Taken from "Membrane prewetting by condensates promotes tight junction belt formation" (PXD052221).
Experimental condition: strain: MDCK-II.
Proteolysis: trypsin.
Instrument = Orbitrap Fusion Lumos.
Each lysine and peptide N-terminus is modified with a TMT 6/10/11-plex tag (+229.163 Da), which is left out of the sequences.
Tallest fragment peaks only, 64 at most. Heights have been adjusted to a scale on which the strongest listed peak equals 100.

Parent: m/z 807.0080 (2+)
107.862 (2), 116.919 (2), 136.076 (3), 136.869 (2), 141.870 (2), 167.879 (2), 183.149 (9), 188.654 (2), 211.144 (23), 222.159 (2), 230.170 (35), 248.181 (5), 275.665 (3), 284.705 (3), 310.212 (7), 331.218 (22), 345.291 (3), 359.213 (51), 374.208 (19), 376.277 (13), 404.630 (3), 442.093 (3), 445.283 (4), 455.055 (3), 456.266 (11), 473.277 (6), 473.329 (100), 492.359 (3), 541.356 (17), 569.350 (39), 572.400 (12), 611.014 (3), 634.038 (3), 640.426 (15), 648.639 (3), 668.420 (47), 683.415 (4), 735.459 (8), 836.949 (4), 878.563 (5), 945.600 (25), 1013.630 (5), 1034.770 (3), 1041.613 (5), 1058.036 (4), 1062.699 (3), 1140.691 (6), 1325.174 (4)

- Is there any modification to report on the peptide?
  No, none.

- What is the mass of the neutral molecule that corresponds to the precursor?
  1612.001 Da, the result of (m/z minus 1.00728) times 2.

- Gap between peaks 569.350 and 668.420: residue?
  Gap 99.070: valine (V), residue mass 99.068.

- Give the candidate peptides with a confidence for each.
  {"EPLVPLYVPK": "99%"}

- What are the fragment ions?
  [(473.329, "y2"), (359.213, "b1"), (668.420, "b4"), (569.350, "b3"), (230.170, "tag ion"), (945.600, "y6"), (211.144, "int(PL)"), (331.218, "a1"), (374.208, "int(PLY)"), (541.356, "a3"), (640.426, "a4"), (376.277, "y1"), (572.400, "y3"), (456.266, "b2"), (183.149, "int(PL-CO)"), (735.459, "y4"), (310.212, "int(PLV)"), (1140.691, "b8"), (473.277, "int(VPLY)"), (1041.613, "b7"), (878.563, "b6"), (1013.630, "a7"), (683.415, "int(PLVPLY)"), (136.076, "Imm-Y")]

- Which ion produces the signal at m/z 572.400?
  mz=572.400; ion=y3; description=the last 3 residues (VPK), charge 1+

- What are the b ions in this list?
  b1, b2, b3, b4, b6, b7 and b8.

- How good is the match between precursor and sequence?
  m/z calculated: 807.0076. Resulting error: +0.5 ppm.